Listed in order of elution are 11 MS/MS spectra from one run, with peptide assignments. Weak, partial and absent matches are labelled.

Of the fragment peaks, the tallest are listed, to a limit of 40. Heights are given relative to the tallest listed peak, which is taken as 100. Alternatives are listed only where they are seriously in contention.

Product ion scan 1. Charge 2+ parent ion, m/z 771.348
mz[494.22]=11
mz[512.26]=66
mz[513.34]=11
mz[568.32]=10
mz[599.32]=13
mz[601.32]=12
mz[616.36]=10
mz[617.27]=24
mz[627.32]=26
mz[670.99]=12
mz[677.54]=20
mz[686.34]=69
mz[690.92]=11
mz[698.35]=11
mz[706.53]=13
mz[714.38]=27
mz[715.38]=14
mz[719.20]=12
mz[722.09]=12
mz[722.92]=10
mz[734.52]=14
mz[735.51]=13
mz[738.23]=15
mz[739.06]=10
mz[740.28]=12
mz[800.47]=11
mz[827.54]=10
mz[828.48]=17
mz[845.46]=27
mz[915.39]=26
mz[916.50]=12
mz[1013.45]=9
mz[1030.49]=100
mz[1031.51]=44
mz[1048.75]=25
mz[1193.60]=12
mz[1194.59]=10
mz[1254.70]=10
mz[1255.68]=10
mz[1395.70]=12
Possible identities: {"RDNNTNLSN(deam)YSDK": "99%"}
Mods: deamidation on N9; Calculated mass: 1540.6754 Da; Species: Mesomycoplasma hyopneumoniae; Neutral mass: 1540.681 Da; Order not fixed by the main ion series: R1-T5, S11-D12
Assignments:
mz[494.22]=11 "n/a"
mz[512.26]=66 "y4"
mz[513.34]=11 "y4 M+1"
mz[568.32]=10 "n/a"
mz[599.32]=13 "n/a"
mz[601.32]=12 "b5"
mz[616.36]=10 "n/a"
mz[617.27]=24 "n/a"
mz[627.32]=26 "y5"
mz[670.99]=12 "n/a"
mz[677.54]=20 "n/a"
mz[686.34]=69 "n/a"
mz[690.92]=11 "n/a"
mz[698.35]=11 "b6-NH3 or b12^2"
mz[706.53]=13 "n/a"
mz[714.38]=27 "y6"
mz[715.38]=14 "n/a"
mz[719.20]=12 "n/a"
mz[722.09]=12 "n/a"
mz[722.92]=10 "n/a"
mz[734.52]=14 "n/a"
mz[735.51]=13 "n/a"
mz[738.23]=15 "n/a"
mz[739.06]=10 "n/a"
mz[740.28]=12 "n/a"
mz[800.47]=11 "a7"
mz[827.54]=10 "y7"
mz[828.48]=17 "b7"
mz[845.46]=27 "n/a"
mz[915.39]=26 "b8"
mz[916.50]=12 "b8 M+1"
mz[1013.45]=9 "b9-NH3"
mz[1030.49]=100 "b9"
mz[1031.51]=44 "b9 M+1"
mz[1048.75]=25 "n/a"
mz[1193.60]=12 "b10"
mz[1194.59]=10 "b10 M+1"
mz[1254.70]=10 "n/a"
mz[1255.68]=10 "n/a"
mz[1395.70]=12 "b12"

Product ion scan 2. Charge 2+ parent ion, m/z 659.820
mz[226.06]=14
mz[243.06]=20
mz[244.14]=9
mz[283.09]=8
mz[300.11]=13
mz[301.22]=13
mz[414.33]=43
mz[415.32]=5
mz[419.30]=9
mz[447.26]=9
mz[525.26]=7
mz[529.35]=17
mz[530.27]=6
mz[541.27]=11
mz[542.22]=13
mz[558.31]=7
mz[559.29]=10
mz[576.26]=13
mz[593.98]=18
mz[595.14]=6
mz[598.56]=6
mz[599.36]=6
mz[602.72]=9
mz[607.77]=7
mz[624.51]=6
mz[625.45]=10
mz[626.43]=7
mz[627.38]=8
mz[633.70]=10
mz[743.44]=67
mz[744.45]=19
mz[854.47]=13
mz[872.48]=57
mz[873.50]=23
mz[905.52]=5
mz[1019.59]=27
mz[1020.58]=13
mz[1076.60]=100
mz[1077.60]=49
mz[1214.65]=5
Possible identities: {"NQGFEVN(deam)DLGPK": "95%"}
Mods: deamidation on N7; Calculated mass: 1317.6201 Da; Species: Mesomycoplasma hyopneumoniae; Neutral mass: 1317.625 Da; Order not fixed by the main ion series: V6-N7, G10-K12
Assignments:
mz[226.06]=14 "b2-NH3"
mz[243.06]=20 "b2"
mz[244.14]=9 "n/a"
mz[283.09]=8 "b3-NH3"
mz[300.11]=13 "b3"
mz[301.22]=13 "y3"
mz[414.33]=43 "y4"
mz[415.32]=5 "y4 M+1"
mz[419.30]=9 "a4"
mz[447.26]=9 "b4"
mz[525.26]=7 "n/a"
mz[529.35]=17 "y5"
mz[530.27]=6 "y5 M+1"
mz[541.27]=11 "n/a"
mz[542.22]=13 "n/a"
mz[558.31]=7 "b5-H2O"
mz[559.29]=10 "b5-NH3"
mz[576.26]=13 "b5"
mz[593.98]=18 "y11-H2O^2"
mz[595.14]=6 "n/a"
mz[598.56]=6 "n/a"
mz[599.36]=6 "n/a"
mz[602.72]=9 "y11^2"
mz[607.77]=7 "n/a"
mz[624.51]=6 "n/a"
mz[625.45]=10 "n/a"
mz[626.43]=7 "n/a"
mz[627.38]=8 "y6-NH3"
mz[633.70]=10 "n/a"
mz[743.44]=67 "y7"
mz[744.45]=19 "y7 M+1"
mz[854.47]=13 "y8-H2O"
mz[872.48]=57 "y8"
mz[873.50]=23 "y8 M+1"
mz[905.52]=5 "b8"
mz[1019.59]=27 "y9"
mz[1020.58]=13 "y9 M+1"
mz[1076.60]=100 "y10"
mz[1077.60]=49 "y10 M+1"
mz[1214.65]=5 "n/a"

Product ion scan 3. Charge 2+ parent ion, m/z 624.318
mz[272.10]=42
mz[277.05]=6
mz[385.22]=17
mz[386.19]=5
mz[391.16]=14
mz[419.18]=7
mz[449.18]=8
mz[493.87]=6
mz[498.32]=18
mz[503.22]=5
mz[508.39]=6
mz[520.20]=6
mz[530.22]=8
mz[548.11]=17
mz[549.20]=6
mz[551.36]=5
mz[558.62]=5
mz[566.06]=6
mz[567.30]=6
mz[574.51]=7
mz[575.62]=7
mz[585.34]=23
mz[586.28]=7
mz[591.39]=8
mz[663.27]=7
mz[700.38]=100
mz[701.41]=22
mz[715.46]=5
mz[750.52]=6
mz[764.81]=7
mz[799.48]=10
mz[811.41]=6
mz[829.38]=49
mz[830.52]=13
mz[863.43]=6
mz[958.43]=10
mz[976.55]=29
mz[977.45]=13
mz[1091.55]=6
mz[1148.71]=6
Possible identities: {"VGDFEN(deam)SLLPR": "99%"}
Mods: deamidation on N6; Calculated mass: 1246.6194 Da; Species: Mesomycoplasma hyopneumoniae; Neutral mass: 1246.621 Da; Order not fixed by the main ion series: V1-G2, L9-R11
Assignments:
mz[272.10]=42 "y2 or b3"
mz[277.05]=6 "n/a"
mz[385.22]=17 "y3"
mz[386.19]=5 "y3 M+1"
mz[391.16]=14 "a4"
mz[419.18]=7 "b4"
mz[449.18]=8 "n/a"
mz[493.87]=6 "n/a"
mz[498.32]=18 "y4"
mz[503.22]=5 "n/a"
mz[508.39]=6 "n/a"
mz[520.20]=6 "a5"
mz[530.22]=8 "b5-H2O"
mz[548.11]=17 "b5"
mz[549.20]=6 "b5 M+1"
mz[551.36]=5 "n/a"
mz[558.62]=5 "n/a"
mz[566.06]=6 "n/a"
mz[567.30]=6 "y5-H2O"
mz[574.51]=7 "n/a"
mz[575.62]=7 "n/a"
mz[585.34]=23 "y5"
mz[586.28]=7 "y5 M+1"
mz[591.39]=8 "n/a"
mz[663.27]=7 "b6"
mz[700.38]=100 "y6"
mz[701.41]=22 "y6 M+1"
mz[715.46]=5 "n/a"
mz[750.52]=6 "n/a"
mz[764.81]=7 "n/a"
mz[799.48]=10 "n/a"
mz[811.41]=6 "y7-H2O"
mz[829.38]=49 "y7"
mz[830.52]=13 "y7 M+1"
mz[863.43]=6 "b8"
mz[958.43]=10 "b9-H2O or y8-H2O"
mz[976.55]=29 "y8"
mz[977.45]=13 "y8 M+1"
mz[1091.55]=6 "y9"
mz[1148.71]=6 "n/a"

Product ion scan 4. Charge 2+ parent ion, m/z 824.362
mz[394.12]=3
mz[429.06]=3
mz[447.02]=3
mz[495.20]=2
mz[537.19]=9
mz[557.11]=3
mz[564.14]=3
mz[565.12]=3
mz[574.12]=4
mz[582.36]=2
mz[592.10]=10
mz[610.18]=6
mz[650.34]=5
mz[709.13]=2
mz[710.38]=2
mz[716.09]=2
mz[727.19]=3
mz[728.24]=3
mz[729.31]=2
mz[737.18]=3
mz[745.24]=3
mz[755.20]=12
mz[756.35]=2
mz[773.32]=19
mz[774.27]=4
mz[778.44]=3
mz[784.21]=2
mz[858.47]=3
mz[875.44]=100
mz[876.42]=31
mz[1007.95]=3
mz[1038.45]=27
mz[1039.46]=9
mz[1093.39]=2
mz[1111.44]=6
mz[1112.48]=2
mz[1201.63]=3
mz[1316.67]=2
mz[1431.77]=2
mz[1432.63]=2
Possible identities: {"SEDDYYPQINFEK": "99%"}
Mods: none; Calculated mass: 1646.7100 Da; Species: Mesomycoplasma hyopneumoniae; Neutral mass: 1646.709 Da; Cleavage: one end was not made by the enzyme; Order not fixed by the main ion series: S1-D3, N10-K13
Assignments:
mz[394.12]=3 "n/a"
mz[429.06]=3 "b4-H2O"
mz[447.02]=3 "b4"
mz[495.20]=2 "n/a"
mz[537.19]=9 "y4"
mz[557.11]=3 "n/a"
mz[564.14]=3 "n/a"
mz[565.12]=3 "n/a"
mz[574.12]=4 "n/a"
mz[582.36]=2 "a5"
mz[592.10]=10 "b5-H2O"
mz[610.18]=6 "b5"
mz[650.34]=5 "y5"
mz[709.13]=2 "n/a"
mz[710.38]=2 "n/a"
mz[716.09]=2 "n/a"
mz[727.19]=3 "n/a"
mz[728.24]=3 "n/a"
mz[729.31]=2 "n/a"
mz[737.18]=3 "n/a"
mz[745.24]=3 "a6"
mz[755.20]=12 "b6-H2O"
mz[756.35]=2 "b6-H2O M+1"
mz[773.32]=19 "b6"
mz[774.27]=4 "b6 M+1"
mz[778.44]=3 "y6"
mz[784.21]=2 "n/a"
mz[858.47]=3 "y7-NH3"
mz[875.44]=100 "y7"
mz[876.42]=31 "y7 M+1"
mz[1007.95]=3 "n/a"
mz[1038.45]=27 "y8"
mz[1039.46]=9 "y8 M+1"
mz[1093.39]=2 "b9-H2O"
mz[1111.44]=6 "b9"
mz[1112.48]=2 "b9 M+1"
mz[1201.63]=3 "y9"
mz[1316.67]=2 "y10"
mz[1431.77]=2 "n/a"
mz[1432.63]=2 "n/a"

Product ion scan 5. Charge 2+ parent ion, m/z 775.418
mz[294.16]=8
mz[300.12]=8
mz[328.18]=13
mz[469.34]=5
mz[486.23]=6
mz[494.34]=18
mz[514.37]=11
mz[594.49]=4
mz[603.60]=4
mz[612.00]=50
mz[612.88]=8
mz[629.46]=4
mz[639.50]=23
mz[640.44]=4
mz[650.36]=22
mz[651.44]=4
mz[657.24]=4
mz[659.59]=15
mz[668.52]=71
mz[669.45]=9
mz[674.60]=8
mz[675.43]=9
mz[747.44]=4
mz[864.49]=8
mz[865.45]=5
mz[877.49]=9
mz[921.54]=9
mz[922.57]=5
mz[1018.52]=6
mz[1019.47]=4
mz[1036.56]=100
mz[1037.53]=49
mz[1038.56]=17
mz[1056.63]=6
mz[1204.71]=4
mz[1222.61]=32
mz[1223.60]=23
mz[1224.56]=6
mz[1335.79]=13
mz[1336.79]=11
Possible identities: {"TILWN(deam)GTLGVAEFK": "95%"}
Mods: deamidation on N5; Calculated mass: 1548.8188 Da; Species: Mesomycoplasma hyopneumoniae; Neutral mass: 1548.821 Da; Order not fixed by the main ion series: T1-I2, T7-L8, G9-V10, A11-E12, F13-K14
Assignments:
mz[294.16]=8 "y2"
mz[300.12]=8 "a3"
mz[328.18]=13 "b3"
mz[469.34]=5 "n/a"
mz[486.23]=6 "a4"
mz[494.34]=18 "y4"
mz[514.37]=11 "b4"
mz[594.49]=4 "n/a"
mz[603.60]=4 "n/a"
mz[612.00]=50 "y11^2"
mz[612.88]=8 "n/a"
mz[629.46]=4 "b5"
mz[639.50]=23 "n/a"
mz[640.44]=4 "n/a"
mz[650.36]=22 "y6"
mz[651.44]=4 "y6 M+1"
mz[657.24]=4 "n/a"
mz[659.59]=15 "y12-H2O^2"
mz[668.52]=71 "y12^2"
mz[669.45]=9 "n/a"
mz[674.60]=8 "n/a"
mz[675.43]=9 "n/a"
mz[747.44]=4 "n/a"
mz[864.49]=8 "y8"
mz[865.45]=5 "y8 M+1"
mz[877.49]=9 "n/a"
mz[921.54]=9 "y9"
mz[922.57]=5 "y9 M+1"
mz[1018.52]=6 "y10-H2O"
mz[1019.47]=4 "n/a"
mz[1036.56]=100 "y10"
mz[1037.53]=49 "y10 M+1"
mz[1038.56]=17 "n/a"
mz[1056.63]=6 "b10"
mz[1204.71]=4 "y11-H2O"
mz[1222.61]=32 "y11"
mz[1223.60]=23 "y11 M+1"
mz[1224.56]=6 "n/a"
mz[1335.79]=13 "y12"
mz[1336.79]=11 "y12 M+1"

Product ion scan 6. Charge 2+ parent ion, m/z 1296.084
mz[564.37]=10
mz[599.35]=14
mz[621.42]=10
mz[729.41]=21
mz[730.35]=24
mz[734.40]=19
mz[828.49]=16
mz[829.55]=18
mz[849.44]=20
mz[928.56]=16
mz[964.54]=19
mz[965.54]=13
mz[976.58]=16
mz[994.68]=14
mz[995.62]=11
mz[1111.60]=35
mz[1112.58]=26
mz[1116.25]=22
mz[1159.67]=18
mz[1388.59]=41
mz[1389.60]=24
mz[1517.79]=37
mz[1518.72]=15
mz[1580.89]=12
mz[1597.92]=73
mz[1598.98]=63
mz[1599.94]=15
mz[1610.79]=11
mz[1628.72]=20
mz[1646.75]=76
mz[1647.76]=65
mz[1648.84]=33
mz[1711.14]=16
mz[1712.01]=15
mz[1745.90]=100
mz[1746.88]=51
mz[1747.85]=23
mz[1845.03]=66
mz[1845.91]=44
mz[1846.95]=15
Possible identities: {"VFNTN(deam)GIVVEENYFDDLTDEEK": "85%", "VFN(deam)TNGIVVEENYFDDLTDEEK": "10%"}
Mods: deamidation on N5; Calculated mass: 2590.1599 Da; Species: Mesomycoplasma hyopneumoniae; Neutral mass: 2590.153 Da; Order not fixed by the main ion series: V1-N3, T4-I7, N12-Y13, T18-K22
Assignments under the best match:
mz[564.37]=10 "n/a"
mz[599.35]=14 "n/a"
mz[621.42]=10 "y5"
mz[729.41]=21 "b7-H2O"
mz[730.35]=24 "b7-NH3"
mz[734.40]=19 "y6"
mz[828.49]=16 "b8-H2O"
mz[829.55]=18 "b8-NH3"
mz[849.44]=20 "y7"
mz[928.56]=16 "b9-NH3"
mz[964.54]=19 "y8"
mz[965.54]=13 "y8 M+1"
mz[976.58]=16 "n/a"
mz[994.68]=14 "n/a"
mz[995.62]=11 "n/a"
mz[1111.60]=35 "y9"
mz[1112.58]=26 "y9 M+1"
mz[1116.25]=22 "y19^2"
mz[1159.67]=18 "n/a"
mz[1388.59]=41 "y11"
mz[1389.60]=24 "y11 M+1"
mz[1517.79]=37 "y12"
mz[1518.72]=15 "y12 M+1"
mz[1580.89]=12 "n/a"
mz[1597.92]=73 "n/a"
mz[1598.98]=63 "n/a"
mz[1599.94]=15 "n/a"
mz[1610.79]=11 "b14-NH3"
mz[1628.72]=20 "y13-H2O"
mz[1646.75]=76 "y13"
mz[1647.76]=65 "y13 M+1"
mz[1648.84]=33 "n/a"
mz[1711.14]=16 "n/a"
mz[1712.01]=15 "n/a"
mz[1745.90]=100 "y14"
mz[1746.88]=51 "y14 M+1"
mz[1747.85]=23 "n/a"
mz[1845.03]=66 "y15"
mz[1845.91]=44 "y15 M+1"
mz[1846.95]=15 "n/a"

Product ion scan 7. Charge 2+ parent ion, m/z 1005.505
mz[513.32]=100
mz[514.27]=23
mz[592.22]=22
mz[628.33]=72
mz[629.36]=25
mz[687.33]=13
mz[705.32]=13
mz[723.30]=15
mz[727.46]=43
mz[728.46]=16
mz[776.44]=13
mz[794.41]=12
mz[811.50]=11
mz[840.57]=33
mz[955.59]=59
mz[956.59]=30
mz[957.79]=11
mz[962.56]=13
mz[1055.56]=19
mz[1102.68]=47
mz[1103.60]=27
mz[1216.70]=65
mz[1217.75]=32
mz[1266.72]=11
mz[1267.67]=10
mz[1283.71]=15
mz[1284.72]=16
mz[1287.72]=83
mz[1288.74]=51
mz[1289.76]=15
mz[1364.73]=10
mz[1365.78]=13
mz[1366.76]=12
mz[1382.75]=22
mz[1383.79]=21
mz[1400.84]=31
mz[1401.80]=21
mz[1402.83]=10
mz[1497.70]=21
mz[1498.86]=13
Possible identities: {"DETTYIANFDIVDPLAGR": "90%"}
Mods: none; Calculated mass: 2008.9742 Da; Species: Mesomycoplasma hyopneumoniae; Neutral mass: 2008.995 Da; Order not fixed by the main ion series: D1-Y5, P14-R18
Assignments:
mz[513.32]=100 "y5"
mz[514.27]=23 "y5 M+1"
mz[592.22]=22 "b5-H2O"
mz[628.33]=72 "y6"
mz[629.36]=25 "y6 M+1"
mz[687.33]=13 "n/a"
mz[705.32]=13 "b6-H2O"
mz[723.30]=15 "b6"
mz[727.46]=43 "y7"
mz[728.46]=16 "y7 M+1"
mz[776.44]=13 "b7-H2O"
mz[794.41]=12 "b7"
mz[811.50]=11 "n/a"
mz[840.57]=33 "y8"
mz[955.59]=59 "y9"
mz[956.59]=30 "y9 M+1"
mz[957.79]=11 "n/a"
mz[962.56]=13 "n/a"
mz[1055.56]=19 "b9"
mz[1102.68]=47 "y10"
mz[1103.60]=27 "y10 M+1"
mz[1216.70]=65 "y11"
mz[1217.75]=32 "y11 M+1"
mz[1266.72]=11 "n/a"
mz[1267.67]=10 "n/a"
mz[1283.71]=15 "b11"
mz[1284.72]=16 "n/a"
mz[1287.72]=83 "y12"
mz[1288.74]=51 "y12 M+1"
mz[1289.76]=15 "n/a"
mz[1364.73]=10 "b12-H2O"
mz[1365.78]=13 "b12-NH3"
mz[1366.76]=12 "b12-NH3 M+1"
mz[1382.75]=22 "b12"
mz[1383.79]=21 "n/a"
mz[1400.84]=31 "y13"
mz[1401.80]=21 "y13 M+1"
mz[1402.83]=10 "n/a"
mz[1497.70]=21 "b13"
mz[1498.86]=13 "b13 M+1"

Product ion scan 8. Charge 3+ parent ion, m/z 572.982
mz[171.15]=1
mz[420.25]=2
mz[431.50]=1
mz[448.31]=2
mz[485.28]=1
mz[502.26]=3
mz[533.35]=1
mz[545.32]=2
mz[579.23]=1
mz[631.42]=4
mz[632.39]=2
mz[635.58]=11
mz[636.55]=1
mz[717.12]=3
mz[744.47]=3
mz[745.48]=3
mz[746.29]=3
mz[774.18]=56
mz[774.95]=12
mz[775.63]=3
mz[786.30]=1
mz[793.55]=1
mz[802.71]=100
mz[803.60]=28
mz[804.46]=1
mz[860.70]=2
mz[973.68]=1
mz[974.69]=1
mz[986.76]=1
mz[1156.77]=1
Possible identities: {"IGGGYIGIELLEAFHK": "99%"}
Mods: none; Calculated mass: 1715.9247 Da; Species: Mesomycoplasma hyopneumoniae; Neutral mass: 1715.924 Da; Cleavage: one end was not made by the enzyme; Order not fixed by the main ion series: G7-L10, A13-K16
Assignments:
mz[171.15]=1 "n/a"
mz[420.25]=2 "n/a"
mz[431.50]=1 "n/a"
mz[448.31]=2 "b5"
mz[485.28]=1 "n/a"
mz[502.26]=3 "y4"
mz[533.35]=1 "n/a"
mz[545.32]=2 "n/a"
mz[579.23]=1 "n/a"
mz[631.42]=4 "y5"
mz[632.39]=2 "n/a"
mz[635.58]=11 "y11^2"
mz[636.55]=1 "n/a"
mz[717.12]=3 "y12^2"
mz[744.47]=3 "y6"
mz[745.48]=3 "n/a"
mz[746.29]=3 "n/a"
mz[774.18]=56 "y14^2"
mz[774.95]=12 "n/a"
mz[775.63]=3 "n/a"
mz[786.30]=1 "n/a"
mz[793.55]=1 "n/a"
mz[802.71]=100 "y15^2"
mz[803.60]=28 "n/a"
mz[804.46]=1 "n/a"
mz[860.70]=2 "n/a"
mz[973.68]=1 "b10"
mz[974.69]=1 "n/a"
mz[986.76]=1 "n/a"
mz[1156.77]=1 "y10"

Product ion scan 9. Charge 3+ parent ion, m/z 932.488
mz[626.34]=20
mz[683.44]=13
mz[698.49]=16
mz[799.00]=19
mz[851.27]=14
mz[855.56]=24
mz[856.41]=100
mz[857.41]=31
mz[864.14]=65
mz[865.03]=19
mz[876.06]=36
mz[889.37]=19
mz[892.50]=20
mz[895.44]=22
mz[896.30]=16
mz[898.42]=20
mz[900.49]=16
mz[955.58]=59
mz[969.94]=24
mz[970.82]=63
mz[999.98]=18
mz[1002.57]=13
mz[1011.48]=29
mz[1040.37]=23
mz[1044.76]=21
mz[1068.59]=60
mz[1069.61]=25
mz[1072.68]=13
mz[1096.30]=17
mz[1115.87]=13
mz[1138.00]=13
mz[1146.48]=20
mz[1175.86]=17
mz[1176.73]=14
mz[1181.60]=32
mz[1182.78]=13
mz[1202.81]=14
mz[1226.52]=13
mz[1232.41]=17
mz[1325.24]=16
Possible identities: {"LAFISALSQLAQNQQILVN(deam)DFSMNK selected as M+1": "85%"}
Mods: deamidation on N19; Calculated mass: 2793.4371 Da; Species: Mesomycoplasma hyopneumoniae; Neutral mass: 2794.442 Da (M+1 peak); Order not fixed by the main ion series: L1-F3, S5-L7, S8-L10, A11-Q15, N19-D20, F21-K25
Assignments:
mz[626.34]=20 "y5"
mz[683.44]=13 "n/a"
mz[698.49]=16 "b7-H2O"
mz[799.00]=19 "n/a"
mz[851.27]=14 "n/a"
mz[855.56]=24 "n/a"
mz[856.41]=100 "y7"
mz[857.41]=31 "y7 M+1"
mz[864.14]=65 "b16^2"
mz[865.03]=19 "n/a"
mz[876.06]=36 "y15^2"
mz[889.37]=19 "n/a"
mz[892.50]=20 "n/a"
mz[895.44]=22 "n/a"
mz[896.30]=16 "n/a"
mz[898.42]=20 "n/a"
mz[900.49]=16 "n/a"
mz[955.58]=59 "y8"
mz[969.94]=24 "n/a"
mz[970.82]=63 "n/a"
mz[999.98]=18 "n/a"
mz[1002.57]=13 "n/a"
mz[1011.48]=29 "n/a"
mz[1040.37]=23 "y18^2"
mz[1044.76]=21 "b10"
mz[1068.59]=60 "y9"
mz[1069.61]=25 "y9 M+1"
mz[1072.68]=13 "n/a"
mz[1096.30]=17 "n/a"
mz[1115.87]=13 "n/a"
mz[1138.00]=13 "n/a"
mz[1146.48]=20 "n/a"
mz[1175.86]=17 "y21^2"
mz[1176.73]=14 "n/a"
mz[1181.60]=32 "y10"
mz[1182.78]=13 "y10 M+1"
mz[1202.81]=14 "n/a"
mz[1226.52]=13 "n/a"
mz[1232.41]=17 "y22^2"
mz[1325.24]=16 "n/a"

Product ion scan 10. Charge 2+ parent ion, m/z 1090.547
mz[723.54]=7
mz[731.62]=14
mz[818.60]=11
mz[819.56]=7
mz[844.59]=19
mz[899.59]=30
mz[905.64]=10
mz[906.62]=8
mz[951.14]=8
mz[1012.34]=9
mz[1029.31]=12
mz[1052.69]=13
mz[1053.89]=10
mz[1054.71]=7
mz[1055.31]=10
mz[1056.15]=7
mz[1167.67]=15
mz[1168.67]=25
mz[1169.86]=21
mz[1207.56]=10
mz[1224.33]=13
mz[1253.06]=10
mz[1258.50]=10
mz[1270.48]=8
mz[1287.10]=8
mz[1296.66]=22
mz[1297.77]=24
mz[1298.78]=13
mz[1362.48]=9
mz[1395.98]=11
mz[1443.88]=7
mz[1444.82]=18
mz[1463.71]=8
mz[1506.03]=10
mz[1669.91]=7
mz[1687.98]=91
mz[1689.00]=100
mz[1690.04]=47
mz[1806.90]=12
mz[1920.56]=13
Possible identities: {"YSLQPFFEDFSSPFLNLK selected as M+1": "85%"}
Mods: none; Calculated mass: 2178.0674 Da; Species: Mesomycoplasma hyopneumoniae; Neutral mass: 2179.079 Da (M+1 peak); Order not fixed by the main ion series: Y1-Q4, P5-F6, P13-K18
Assignments:
mz[723.54]=7 "n/a"
mz[731.62]=14 "y6"
mz[818.60]=11 "y7"
mz[819.56]=7 "y7 M+1"
mz[844.59]=19 "y14^2"
mz[899.59]=30 "y15-H2O^2"
mz[905.64]=10 "y8"
mz[906.62]=8 "n/a"
mz[951.14]=8 "n/a"
mz[1012.34]=9 "n/a"
mz[1029.31]=12 "n/a"
mz[1052.69]=13 "y9"
mz[1053.89]=10 "n/a"
mz[1054.71]=7 "n/a"
mz[1055.31]=10 "n/a"
mz[1056.15]=7 "n/a"
mz[1167.67]=15 "y10"
mz[1168.67]=25 "n/a"
mz[1169.86]=21 "n/a"
mz[1207.56]=10 "n/a"
mz[1224.33]=13 "n/a"
mz[1253.06]=10 "n/a"
mz[1258.50]=10 "n/a"
mz[1270.48]=8 "n/a"
mz[1287.10]=8 "n/a"
mz[1296.66]=22 "y11"
mz[1297.77]=24 "n/a"
mz[1298.78]=13 "n/a"
mz[1362.48]=9 "n/a"
mz[1395.98]=11 "n/a"
mz[1443.88]=7 "y12"
mz[1444.82]=18 "n/a"
mz[1463.71]=8 "n/a"
mz[1506.03]=10 "n/a"
mz[1669.91]=7 "y14-H2O"
mz[1687.98]=91 "y14"
mz[1689.00]=100 "y14 M+1"
mz[1690.04]=47 "n/a"
mz[1806.90]=12 "n/a"
mz[1920.56]=13 "n/a"

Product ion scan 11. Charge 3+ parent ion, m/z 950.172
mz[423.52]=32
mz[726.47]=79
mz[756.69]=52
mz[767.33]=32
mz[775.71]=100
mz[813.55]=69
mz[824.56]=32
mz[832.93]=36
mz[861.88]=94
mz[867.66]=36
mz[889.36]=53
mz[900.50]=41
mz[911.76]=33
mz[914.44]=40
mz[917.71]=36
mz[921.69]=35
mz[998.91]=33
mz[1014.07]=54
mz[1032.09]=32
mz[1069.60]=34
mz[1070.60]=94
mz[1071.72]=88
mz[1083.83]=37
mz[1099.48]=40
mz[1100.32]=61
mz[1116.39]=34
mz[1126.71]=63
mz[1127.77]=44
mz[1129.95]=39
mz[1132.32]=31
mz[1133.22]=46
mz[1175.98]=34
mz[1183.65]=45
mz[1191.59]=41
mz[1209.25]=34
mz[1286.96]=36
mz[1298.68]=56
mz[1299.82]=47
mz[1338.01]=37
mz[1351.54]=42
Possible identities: {"KIEPNFGLNLPNLVDLEQQFDYLK selected as M+1": "70%", "KIEPNFGLNLPN(deam)LVDLEQQFDYLK": "5%", "KIEPNFGLN(deam)LPNLVDLEQQFDYLK": "5%"}
Species: Mesomycoplasma hyopneumoniae; Neutral mass: 2847.494 Da (M+1 peak)
Assignments under the best match:
mz[423.52]=32 "n/a"
mz[726.47]=79 "n/a"
mz[756.69]=52 "n/a"
mz[767.33]=32 "n/a"
mz[775.71]=100 "b14^2"
mz[813.55]=69 "y6"
mz[824.56]=32 "n/a"
mz[832.93]=36 "b15^2"
mz[861.88]=94 "y14^2"
mz[867.66]=36 "n/a"
mz[889.36]=53 "n/a"
mz[900.50]=41 "n/a"
mz[911.76]=33 "n/a"
mz[914.44]=40 "n/a"
mz[917.71]=36 "n/a"
mz[921.69]=35 "n/a"
mz[998.91]=33 "n/a"
mz[1014.07]=54 "n/a"
mz[1032.09]=32 "n/a"
mz[1069.60]=34 "n/a"
mz[1070.60]=94 "y8"
mz[1071.72]=88 "n/a"
mz[1083.83]=37 "n/a"
mz[1099.48]=40 "n/a"
mz[1100.32]=61 "n/a"
mz[1116.39]=34 "n/a"
mz[1126.71]=63 "b10"
mz[1127.77]=44 "b10 M+1"
mz[1129.95]=39 "n/a"
mz[1132.32]=31 "n/a"
mz[1133.22]=46 "n/a"
mz[1175.98]=34 "n/a"
mz[1183.65]=45 "y9"
mz[1191.59]=41 "n/a"
mz[1209.25]=34 "n/a"
mz[1286.96]=36 "n/a"
mz[1298.68]=56 "y10"
mz[1299.82]=47 "y10 M+1"
mz[1338.01]=37 "n/a"
mz[1351.54]=42 "b23^2"

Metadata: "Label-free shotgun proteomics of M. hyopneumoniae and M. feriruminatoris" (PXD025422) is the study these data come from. The study covers Mesomycoplasma hyopneumoniae 232 and Mycoplasma feriruminatoris. Whole-proteome label-free shotgun comparison of a slow-growing mycoplasma (M. hyopneumoniae) and a fast-growing one (M. feriruminatoris) to study proteome features linked to growth rate. Cells of each species were grown in their own medium, lysed with urea or SDS buffer, with two biological replicates per condition and species. Digestion was done with trypsin. The fragmentation method was CID, and the measurements were made on LTQ Orbitrap Velos. Fragment tolerance: 0.5 m/z.